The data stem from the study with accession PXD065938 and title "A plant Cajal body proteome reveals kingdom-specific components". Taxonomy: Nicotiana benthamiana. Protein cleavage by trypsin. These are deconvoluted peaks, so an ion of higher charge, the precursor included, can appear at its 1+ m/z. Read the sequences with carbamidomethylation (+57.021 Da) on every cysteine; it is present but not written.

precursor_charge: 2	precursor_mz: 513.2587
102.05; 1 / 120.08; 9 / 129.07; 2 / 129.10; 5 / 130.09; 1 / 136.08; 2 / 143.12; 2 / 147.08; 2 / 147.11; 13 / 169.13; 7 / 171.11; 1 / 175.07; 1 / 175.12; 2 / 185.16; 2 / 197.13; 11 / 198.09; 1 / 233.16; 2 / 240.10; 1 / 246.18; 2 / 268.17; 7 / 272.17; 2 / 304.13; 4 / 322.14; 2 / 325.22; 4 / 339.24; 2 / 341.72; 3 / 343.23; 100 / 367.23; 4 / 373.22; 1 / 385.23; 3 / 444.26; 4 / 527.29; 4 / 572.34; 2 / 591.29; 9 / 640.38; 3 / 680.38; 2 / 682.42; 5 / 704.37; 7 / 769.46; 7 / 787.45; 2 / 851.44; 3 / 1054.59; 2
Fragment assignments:
  120.08 imm(F)
  591.29 y5
  704.37 y6
  444.26 y4
  304.13 b3-H2O
  527.29 y5-CH4SO
  640.38 y6-CH4SO
  851.44 y7
  147.08 a2
  272.17 y2
  787.45 y7-CH4SO
  175.12 y1
  322.14 b3
  175.07 b2
  373.22 y3
ID: SSFLM(ox)ATPR (confidence 0.99)
Chemical formula: C44H72N12O14S
Monoisotopic mass: 1024.5012 Da
Matched intensity: 22%
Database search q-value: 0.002
Termini: one end was not made by the enzyme
Order not shown by the fragments: none